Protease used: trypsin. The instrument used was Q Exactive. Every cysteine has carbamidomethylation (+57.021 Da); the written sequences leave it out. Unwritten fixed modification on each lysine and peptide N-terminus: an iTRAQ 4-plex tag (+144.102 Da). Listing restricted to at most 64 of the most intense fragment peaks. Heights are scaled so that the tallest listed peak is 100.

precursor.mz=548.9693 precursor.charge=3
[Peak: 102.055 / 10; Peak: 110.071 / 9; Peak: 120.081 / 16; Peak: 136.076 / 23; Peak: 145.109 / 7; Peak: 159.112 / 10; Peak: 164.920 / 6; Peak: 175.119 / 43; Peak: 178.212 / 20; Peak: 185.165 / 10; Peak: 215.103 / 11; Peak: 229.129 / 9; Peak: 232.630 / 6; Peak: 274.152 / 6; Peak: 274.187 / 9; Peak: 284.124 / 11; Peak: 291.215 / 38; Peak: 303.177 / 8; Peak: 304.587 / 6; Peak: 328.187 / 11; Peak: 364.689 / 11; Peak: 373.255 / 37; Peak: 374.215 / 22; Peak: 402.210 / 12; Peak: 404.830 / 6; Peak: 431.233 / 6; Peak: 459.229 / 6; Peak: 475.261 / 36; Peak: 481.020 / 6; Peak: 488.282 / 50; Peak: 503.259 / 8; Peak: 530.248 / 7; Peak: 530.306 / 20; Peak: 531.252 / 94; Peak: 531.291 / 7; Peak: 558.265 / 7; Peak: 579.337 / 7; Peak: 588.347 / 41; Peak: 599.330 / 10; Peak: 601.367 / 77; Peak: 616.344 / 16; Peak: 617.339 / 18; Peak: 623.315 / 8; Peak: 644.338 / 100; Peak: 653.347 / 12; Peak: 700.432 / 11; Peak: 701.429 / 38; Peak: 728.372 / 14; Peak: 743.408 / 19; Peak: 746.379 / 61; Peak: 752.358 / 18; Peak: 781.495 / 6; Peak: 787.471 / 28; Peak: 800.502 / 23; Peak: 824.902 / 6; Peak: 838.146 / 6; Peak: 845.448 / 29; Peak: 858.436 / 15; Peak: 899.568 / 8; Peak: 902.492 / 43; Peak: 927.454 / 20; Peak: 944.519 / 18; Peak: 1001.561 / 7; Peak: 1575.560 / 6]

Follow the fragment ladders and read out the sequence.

The precursor m/z of 548.9693 at charge 3+ translates to a neutral mass of 1643.886 Da.

y series from the C-terminal end, starting value H2O + H+ (19.018):
y1 175.119: +156.101 = R
y2 274.187: +99.068 = V
y3 373.255: +99.068 = V
y4 488.282: +115.027 = D
y5 601.367: +113.085 = L/I
y6 700.432: +99.065 = V
y7 787.471: +87.039 = S
y8 902.492: +115.021 = D
y9 1001.561: +99.069 = V
Interval from the last y ion to the full peptide (MH+): 643.33 = residues left unassigned

b series, N-terminal end first, starting from the mass of a proton (1.007):
b1 274.152: +273.145 = E with the terminal +144.10
b ion 402.210: +128.058 = a gap (could be Q, or A + G, in either order)
b ion 531.252: +129.042 = E
b ion 644.338: +113.086 = L/I
b ion 743.408: +99.070 = V
b ion 858.436: +115.028 = D

From these steps alone: E[gap 128.058]ELVDSVLDVVR. Any L could be I.

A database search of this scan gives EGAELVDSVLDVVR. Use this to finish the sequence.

GA weighs 128.059, for the gap of 128.058.
The whole peptide comes to 1643.885 Da, against 1643.886 measured.

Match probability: 0.99
What each peak is:
mz,ion
175.119,y1
274.187,y2
373.255,y3
488.282,y4
601.367,y5
700.432,y6
787.471,y7
902.492,y8
1001.561,y9
274.152,b1
402.210,b3
531.252,b4
644.338,b5
743.408,b6
858.436,b7
927.454,b8-H2O
303.177,a2
374.215,a3
503.259,a4
616.344,a5
215.103,internal VD
328.187,internal LVD
102.055,imm(E)
145.109,cleaved tag